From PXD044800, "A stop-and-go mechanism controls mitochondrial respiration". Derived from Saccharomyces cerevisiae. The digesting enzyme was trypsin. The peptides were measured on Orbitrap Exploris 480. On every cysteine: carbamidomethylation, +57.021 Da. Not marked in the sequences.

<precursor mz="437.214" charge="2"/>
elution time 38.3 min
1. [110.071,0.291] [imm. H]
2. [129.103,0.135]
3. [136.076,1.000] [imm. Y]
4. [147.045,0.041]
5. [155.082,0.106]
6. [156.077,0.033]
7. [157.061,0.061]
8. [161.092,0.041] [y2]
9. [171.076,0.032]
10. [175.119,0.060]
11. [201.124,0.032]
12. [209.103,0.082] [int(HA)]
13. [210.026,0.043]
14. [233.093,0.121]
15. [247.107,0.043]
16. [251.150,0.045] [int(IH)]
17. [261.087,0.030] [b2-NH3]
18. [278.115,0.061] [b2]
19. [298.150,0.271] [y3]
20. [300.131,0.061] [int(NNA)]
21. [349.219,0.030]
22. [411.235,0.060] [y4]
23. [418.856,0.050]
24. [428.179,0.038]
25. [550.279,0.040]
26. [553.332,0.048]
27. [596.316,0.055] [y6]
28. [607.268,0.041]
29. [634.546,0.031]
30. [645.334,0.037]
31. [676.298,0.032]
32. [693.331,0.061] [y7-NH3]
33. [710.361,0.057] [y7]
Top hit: YNNAIHAA [99%]
Modifications: none
Molecular formula: C38H56N12O12
Intensity explained: 67%
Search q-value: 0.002
Protein: Succinate/fumarate mitochondrial transporter (SFC1, P33303)
Residues: 155-162
Observed mass: 872.413 Da
Specificity: one end was not made by the enzyme
Order not shown by the fragments: N3-A4